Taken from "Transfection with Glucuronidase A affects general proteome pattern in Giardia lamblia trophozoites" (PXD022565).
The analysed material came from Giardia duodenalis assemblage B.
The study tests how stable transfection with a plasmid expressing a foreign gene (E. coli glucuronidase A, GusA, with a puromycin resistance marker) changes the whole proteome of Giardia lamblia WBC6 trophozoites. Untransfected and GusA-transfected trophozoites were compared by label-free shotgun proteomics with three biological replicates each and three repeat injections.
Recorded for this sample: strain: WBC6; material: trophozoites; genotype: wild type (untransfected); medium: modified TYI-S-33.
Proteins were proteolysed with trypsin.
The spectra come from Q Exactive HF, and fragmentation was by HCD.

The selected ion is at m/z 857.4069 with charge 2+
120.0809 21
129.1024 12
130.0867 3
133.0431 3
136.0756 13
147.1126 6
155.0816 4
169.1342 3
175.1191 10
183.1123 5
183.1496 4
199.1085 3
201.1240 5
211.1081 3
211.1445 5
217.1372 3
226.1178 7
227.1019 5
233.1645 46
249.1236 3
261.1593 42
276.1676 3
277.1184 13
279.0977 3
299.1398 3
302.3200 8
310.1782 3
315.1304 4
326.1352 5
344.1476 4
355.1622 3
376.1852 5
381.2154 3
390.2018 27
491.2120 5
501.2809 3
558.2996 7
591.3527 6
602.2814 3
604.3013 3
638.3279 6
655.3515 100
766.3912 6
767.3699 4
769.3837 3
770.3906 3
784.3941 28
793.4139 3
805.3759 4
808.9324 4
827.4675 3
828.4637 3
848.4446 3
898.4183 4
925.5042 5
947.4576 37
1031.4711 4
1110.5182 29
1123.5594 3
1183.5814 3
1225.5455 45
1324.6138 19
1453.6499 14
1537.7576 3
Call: LFEVDYYEPGPQTR, 99%
Mods: none | Formula: C79H112N18O25 | Theoretical neutral mass: 1712.8046 Da | Bonds covered: 11 of 13 | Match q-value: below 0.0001 | Precursor neutral mass: 1712.799 Da | Stretches of unproven order: L1-F2, P11-Q12
Peak labels: 120.0809 imm F; 136.0756 imm Y; 155.0816 int(PG); 175.1191 y1; 199.1085 int(EP-CO); 226.1178 int(PQ); 227.1019 int(EP); 233.1645 a2; 249.1236 int(FE-CO); 261.1593 b2; 276.1676 y2; 277.1184 int(FE); 279.0977 int(DY); 326.1352 int(EVD-H2O); 344.1476 int(EVD); 376.1852 int(FEV); 390.2018 b3; 491.2120 int(FEVD); 501.2809 y4; 558.2996 y5; 604.3013 b5; 638.3279 y6-NH3; 655.3515 y6; 766.3912 y7-H2O; 784.3941 y7; 947.4576 y8; 1110.5182 y9; 1225.5455 y10; 1324.6138 y11; 1453.6499 y12